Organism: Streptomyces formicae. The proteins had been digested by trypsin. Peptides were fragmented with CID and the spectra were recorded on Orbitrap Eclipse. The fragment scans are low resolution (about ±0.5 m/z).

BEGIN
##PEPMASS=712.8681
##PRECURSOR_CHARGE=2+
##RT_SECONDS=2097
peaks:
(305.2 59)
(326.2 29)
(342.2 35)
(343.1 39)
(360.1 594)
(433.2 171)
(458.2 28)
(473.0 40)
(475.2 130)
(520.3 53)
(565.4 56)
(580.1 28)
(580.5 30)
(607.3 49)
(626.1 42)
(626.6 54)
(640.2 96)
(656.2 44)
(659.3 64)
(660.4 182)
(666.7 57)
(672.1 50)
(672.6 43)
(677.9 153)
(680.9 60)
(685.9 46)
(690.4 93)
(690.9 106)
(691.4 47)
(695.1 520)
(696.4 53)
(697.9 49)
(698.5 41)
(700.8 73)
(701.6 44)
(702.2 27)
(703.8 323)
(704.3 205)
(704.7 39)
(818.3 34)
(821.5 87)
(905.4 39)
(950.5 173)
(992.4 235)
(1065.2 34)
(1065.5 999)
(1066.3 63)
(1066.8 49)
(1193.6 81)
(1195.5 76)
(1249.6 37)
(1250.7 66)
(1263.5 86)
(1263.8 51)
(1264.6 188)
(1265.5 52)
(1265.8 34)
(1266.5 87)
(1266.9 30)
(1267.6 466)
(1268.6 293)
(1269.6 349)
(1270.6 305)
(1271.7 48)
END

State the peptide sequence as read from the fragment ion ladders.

The 2+ precursor ion, m/z 712.8681, has neutral mass 1423.722 Da.

We read the y series from the C-terminus, starting from water plus a proton (19.018):
y? 360.1: +341.1 = an unresolved gap
y? 475.2: +115.1 = D
y? 818.3: +343.1 = an unresolved gap
y? 905.4: +87.1 = S
y? 992.4: +87.0 = S
Subtracting the last y ion from MH+: 432.3 = Q with the terminal +304.21

b-ion ladder, read starting at the N-terminus, from a single proton (1.007):
b1 433.2: +432.2 = Q with the terminal +304.21
b2 520.3: +87.1 = S
b3 607.3: +87.0 = S
b5 821.5: +214.2 = a gap that could be D + V, or L/I + T
b6 950.5: +129.0 = E
b7 1065.5: +115.0 = D
b8 1193.6: +128.1 = Q
b9 1250.7: +57.1 = G
Spacing between the final b ion and MH+ minus water: 156.0 = R

Result: [TMTpro]-QSS[gap 214.2]EDQGR, incomplete where a mass is shown.

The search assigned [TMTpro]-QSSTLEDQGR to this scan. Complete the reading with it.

214.2 Da is TL, whose residues add up to 214.132.
Peptide mass: 1423.723 Da (calculated).

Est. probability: 0.99
Ion assignments: 342.2 = y3-H2O | 343.1 = y3-NH3 | 360.1 = y3 | 433.2 = b1 | 458.2 = y4-NH3 | 475.2 = y4 | 520.3 = b2 | 607.3 = b3 | 690.4 = b4-H2O | 703.8 = prec-H2O++ | 818.3 = y7 | 821.5 = b5 | 905.4 = y8 | 950.5 = b6 | 992.4 = y9 | 1065.5 = b7 | 1193.6 = b8 | 1250.7 = b9